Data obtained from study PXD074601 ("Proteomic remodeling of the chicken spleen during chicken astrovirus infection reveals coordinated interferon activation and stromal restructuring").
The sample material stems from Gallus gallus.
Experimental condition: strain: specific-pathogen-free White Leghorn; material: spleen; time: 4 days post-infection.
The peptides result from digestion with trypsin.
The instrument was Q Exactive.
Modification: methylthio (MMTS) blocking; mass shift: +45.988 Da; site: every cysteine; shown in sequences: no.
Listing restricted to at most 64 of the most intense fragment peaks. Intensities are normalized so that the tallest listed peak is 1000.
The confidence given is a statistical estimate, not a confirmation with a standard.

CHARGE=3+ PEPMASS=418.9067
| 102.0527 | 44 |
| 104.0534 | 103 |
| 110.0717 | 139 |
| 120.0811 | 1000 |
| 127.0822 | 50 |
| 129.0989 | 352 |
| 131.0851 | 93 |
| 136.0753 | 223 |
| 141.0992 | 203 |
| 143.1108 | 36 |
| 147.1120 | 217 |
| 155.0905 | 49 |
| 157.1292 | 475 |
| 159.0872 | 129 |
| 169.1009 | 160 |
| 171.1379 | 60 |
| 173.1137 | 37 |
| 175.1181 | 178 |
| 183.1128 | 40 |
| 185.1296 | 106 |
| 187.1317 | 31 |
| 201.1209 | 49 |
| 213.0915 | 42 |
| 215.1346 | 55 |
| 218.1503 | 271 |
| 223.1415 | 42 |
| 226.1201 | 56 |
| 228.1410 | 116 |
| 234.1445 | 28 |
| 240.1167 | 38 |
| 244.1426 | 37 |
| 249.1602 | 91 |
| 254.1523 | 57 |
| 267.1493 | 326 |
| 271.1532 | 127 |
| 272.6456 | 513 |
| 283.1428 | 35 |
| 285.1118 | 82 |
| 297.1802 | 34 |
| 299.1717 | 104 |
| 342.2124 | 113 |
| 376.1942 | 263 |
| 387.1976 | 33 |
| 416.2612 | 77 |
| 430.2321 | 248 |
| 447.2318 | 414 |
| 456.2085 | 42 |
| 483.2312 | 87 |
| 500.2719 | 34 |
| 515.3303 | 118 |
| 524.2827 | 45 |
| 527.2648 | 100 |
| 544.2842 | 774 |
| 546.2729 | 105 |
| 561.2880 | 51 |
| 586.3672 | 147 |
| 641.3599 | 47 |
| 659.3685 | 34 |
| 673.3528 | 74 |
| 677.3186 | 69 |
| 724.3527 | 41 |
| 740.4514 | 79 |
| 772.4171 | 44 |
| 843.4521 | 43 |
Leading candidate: AIINAVKDPDAK 0.90
Mods: none | Formula: C55H95N15O18 | Precursor mass error: +0.3 ppm | Share of listed intensity explained: 12% | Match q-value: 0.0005 | Order not fixed by the main ion series: A1-I2, I3-N4, K7-D8, P9-D10
Matched peaks: 147.1120 y1; 185.1296 b2; 201.1209 y2-NH3; 218.1503 y2; 430.2321 y4; 673.3528 y6; 772.4171 y7; 843.4521 y8